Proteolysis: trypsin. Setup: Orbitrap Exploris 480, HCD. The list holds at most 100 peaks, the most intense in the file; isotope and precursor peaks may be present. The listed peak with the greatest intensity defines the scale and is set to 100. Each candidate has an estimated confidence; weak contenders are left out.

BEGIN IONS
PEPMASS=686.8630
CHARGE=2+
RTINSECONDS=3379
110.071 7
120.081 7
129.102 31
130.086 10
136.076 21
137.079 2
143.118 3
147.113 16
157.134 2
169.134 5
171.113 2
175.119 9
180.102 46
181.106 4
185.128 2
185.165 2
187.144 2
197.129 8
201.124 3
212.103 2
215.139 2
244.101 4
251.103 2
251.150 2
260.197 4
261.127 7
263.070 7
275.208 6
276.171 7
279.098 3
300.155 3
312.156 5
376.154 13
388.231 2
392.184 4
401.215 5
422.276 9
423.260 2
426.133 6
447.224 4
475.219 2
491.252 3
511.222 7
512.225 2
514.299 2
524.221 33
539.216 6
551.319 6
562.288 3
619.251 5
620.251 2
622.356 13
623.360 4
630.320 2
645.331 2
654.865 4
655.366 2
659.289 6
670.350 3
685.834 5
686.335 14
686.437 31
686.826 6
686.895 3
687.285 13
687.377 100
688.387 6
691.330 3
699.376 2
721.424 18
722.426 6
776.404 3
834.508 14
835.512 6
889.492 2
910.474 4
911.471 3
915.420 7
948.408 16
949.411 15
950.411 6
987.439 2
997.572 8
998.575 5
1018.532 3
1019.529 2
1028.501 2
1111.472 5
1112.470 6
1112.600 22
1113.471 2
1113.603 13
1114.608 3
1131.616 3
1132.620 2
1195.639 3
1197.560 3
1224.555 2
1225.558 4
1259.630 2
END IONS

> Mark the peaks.
Imm-F 120.081, y1-18 129.102, y1-17 130.086, Imm-Y 136.076, Imm-Y+i 137.079, y1 147.113, b2-64 197.129, b2 261.127, y2 275.208, int VAE 300.155, b3-64 312.156, b3 376.154, int DYI 392.184, y3 422.276, int M[Oxidation]DY 426.133, int VAEF 447.224, b4-64 475.219, int DYIV 491.252, a4 511.222, a4+i 512.225, b4 539.216, y4 551.319, y5 622.356, y5+i 623.360, y10^2 630.320, prec-64^2 654.865, prec-64^2+i 655.366, y6 721.424, y6+i 722.426, y7 834.508, y7+i 835.512, y8 997.572, y8+i 998.575, y9 1112.600, y9+i 1113.603, y9+2i 1114.608, y10-64 1195.639, y10 1259.630

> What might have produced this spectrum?
LM[Oxidation]DYIVAEFKK
Chance of being right: 0.99
Another precursor seems to contribute: KAEPFM[Oxidation]VTVEPNNAIPER/3 at m/z 686.68, with y1 175.119, y3 401.215, y4 514.299, y6 699.376, y8 910.474, b9 1019.529